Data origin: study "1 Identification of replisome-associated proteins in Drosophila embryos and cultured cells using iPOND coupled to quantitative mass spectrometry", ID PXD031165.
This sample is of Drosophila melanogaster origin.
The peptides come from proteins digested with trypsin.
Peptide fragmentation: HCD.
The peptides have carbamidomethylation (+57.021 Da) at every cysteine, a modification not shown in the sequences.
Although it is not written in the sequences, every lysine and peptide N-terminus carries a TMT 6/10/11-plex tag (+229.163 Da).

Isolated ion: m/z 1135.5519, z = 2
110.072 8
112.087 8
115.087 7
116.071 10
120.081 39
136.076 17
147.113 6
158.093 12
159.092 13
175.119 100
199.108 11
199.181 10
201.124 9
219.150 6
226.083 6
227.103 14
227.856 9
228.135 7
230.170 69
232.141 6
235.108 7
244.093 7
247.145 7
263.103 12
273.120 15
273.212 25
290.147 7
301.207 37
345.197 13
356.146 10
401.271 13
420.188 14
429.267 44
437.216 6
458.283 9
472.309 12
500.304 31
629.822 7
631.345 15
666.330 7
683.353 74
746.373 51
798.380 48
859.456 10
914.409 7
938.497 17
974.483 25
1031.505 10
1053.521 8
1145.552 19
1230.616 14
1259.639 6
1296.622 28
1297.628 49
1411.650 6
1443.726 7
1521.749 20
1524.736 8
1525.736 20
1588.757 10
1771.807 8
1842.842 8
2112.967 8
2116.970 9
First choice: AQAMDLDGNLVDDFVFDR (0.99)
Mods: only the fixed ones
Calculated monoisotopic mass: 2269.0888 Da
Precursor error: +0.2 ppm
Explained intensity: 68%
Bonds covered: 14 of 17
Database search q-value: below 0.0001
Species: Drosophila melanogaster
Neutral mass: 2269.089 Da
Order taken from the database: L10-D12, F14-V15
Interpreted peaks:
110.072 8 none
112.087 8 imm(R-NH3)
115.087 7 none
116.071 10 none
120.081 39 imm(F)
136.076 17 none
147.113 6 none
158.093 12 y1-NH3
159.092 13 none
175.119 100 y1
199.108 11 none
199.181 10 none
201.124 9 none
219.150 6 FV-CO internal
226.083 6 none
227.103 14 none
227.856 9 none
228.135 7 NL internal
230.170 69 intact tag
232.141 6 none
235.108 7 DF-CO internal
244.093 7 none
247.145 7 FV internal
263.103 12 DF internal
273.120 15 y2-NH3
273.212 25 a1
290.147 7 y2
301.207 37 b1
345.197 13 none
356.146 10 none
401.271 13 a2
420.188 14 y3-NH3
429.267 44 b2
437.216 6 y3
458.283 9 none
472.309 12 a3
500.304 31 b3
629.822 7 none
631.345 15 b4
666.330 7 y5-NH3
683.353 74 y5
746.373 51 b5
798.380 48 y6
859.456 10 b6
914.409 7 none
938.497 17 none
974.483 25 b7
1031.505 10 b8
1053.521 8 none
1145.552 19 b9
1230.616 14 none
1259.639 6 none
1296.622 28 y11
1297.628 49 none
1411.650 6 y12
1443.726 7 none
1521.749 20 none
1524.736 8 y13
1525.736 20 none
1588.757 10 none
1771.807 8 none
1842.842 8 none
2112.967 8 none
2116.970 9 none